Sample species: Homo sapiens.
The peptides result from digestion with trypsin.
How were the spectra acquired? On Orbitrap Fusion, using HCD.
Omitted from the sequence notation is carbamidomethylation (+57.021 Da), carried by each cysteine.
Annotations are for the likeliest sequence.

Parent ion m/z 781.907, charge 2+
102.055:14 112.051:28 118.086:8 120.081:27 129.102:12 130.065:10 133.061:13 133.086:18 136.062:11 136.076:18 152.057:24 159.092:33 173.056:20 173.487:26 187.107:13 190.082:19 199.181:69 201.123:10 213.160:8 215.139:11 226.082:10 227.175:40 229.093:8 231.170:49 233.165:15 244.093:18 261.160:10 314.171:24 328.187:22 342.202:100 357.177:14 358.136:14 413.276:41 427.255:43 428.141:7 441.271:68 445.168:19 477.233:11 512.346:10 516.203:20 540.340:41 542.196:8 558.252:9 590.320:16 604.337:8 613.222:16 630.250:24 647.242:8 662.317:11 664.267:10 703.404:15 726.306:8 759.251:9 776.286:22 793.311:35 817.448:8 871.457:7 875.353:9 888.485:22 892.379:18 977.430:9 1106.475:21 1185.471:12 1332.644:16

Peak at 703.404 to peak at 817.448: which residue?
Subtraction gives 114.044, which matches the residue mass of asparagine (N) (114.043).

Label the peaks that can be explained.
{"y1 +V": 118.086, "y2 +L": 231.170, "b2 +II": 227.175, "b3 +D": 342.202, "b4 +V": 441.271, "b5 +V": 540.340, "b6 +Y": 703.404, "b7 +N": 817.448, "b8 +A": 888.485, "b12": 1332.644, "y2-H2O": 213.160, "b8-NH3": 871.457, "a2": 199.181, "a4": 413.276, "a5": 512.346, "int DVV": 314.171, "int IDV": 328.187, "int NEL": 357.177, "int NNE": 358.136, "int IDVV": 427.255, "int SNNE": 445.168, "int DVVY": 477.233, "imm(E)": 102.055, "imm(Y)": 136.076}

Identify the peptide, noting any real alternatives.
IIDVVYNASNNELV
Assignment confidence: 0.99
Alternatives: none close

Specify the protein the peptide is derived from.
Small ribosomal subunit protein eS8 (RPS8, P62241), residues 78 to 91.